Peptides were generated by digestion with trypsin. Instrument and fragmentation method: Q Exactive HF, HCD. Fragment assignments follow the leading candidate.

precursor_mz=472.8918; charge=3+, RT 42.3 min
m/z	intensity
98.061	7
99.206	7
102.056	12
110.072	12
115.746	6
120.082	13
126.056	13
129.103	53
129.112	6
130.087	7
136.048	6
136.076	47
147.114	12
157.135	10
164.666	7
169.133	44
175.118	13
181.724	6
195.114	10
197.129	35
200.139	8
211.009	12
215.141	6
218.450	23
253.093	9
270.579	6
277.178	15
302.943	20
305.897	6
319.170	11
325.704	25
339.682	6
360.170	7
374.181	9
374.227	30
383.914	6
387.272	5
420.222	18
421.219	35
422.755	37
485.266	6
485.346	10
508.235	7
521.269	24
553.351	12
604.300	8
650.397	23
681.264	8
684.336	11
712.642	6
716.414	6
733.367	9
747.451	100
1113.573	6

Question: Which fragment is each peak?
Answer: 175.118 y1 | 319.170 y3 | 420.222 y4 | 521.269 y5 | 684.336 y6 | 360.170 b3 | 604.300 b5 | 102.056 E immonium | 136.076 Y immonium

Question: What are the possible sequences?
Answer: KC(+57.02)AMLEYTTGSR (0.99)

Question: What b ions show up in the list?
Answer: b3 and b5.